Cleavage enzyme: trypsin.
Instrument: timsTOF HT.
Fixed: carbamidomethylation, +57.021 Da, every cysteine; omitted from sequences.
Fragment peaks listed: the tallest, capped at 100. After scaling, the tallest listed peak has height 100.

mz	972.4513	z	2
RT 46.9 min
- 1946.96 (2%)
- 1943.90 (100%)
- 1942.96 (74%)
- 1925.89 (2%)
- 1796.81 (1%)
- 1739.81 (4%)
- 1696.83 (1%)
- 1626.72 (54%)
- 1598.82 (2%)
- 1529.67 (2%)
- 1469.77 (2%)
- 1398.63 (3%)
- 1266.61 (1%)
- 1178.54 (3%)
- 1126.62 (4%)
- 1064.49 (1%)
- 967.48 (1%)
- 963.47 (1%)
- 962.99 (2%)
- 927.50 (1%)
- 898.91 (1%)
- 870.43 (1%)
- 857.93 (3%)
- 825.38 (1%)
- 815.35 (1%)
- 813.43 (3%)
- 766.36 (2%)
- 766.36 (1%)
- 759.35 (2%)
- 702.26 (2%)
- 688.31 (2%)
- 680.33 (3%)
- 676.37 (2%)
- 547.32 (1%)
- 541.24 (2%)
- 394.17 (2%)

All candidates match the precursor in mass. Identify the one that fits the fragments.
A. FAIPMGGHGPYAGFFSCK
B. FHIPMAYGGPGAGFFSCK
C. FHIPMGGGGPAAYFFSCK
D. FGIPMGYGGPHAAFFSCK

D fits best. Count the b and y ions that match: 5 for A, 5 for B, 5 for C and 13 for D.

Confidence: very strong
Ions assigned: 394.17 y3, 541.24 y4, 688.31 y5, 759.35 y6, 766.36 b7, 898.91 y17^2, 1064.49 y9, 1178.54 y11, 1398.63 y13, 1529.67 y14, 1626.72 y15, 1739.81 y16, 1796.81 y17, 1943.90 parent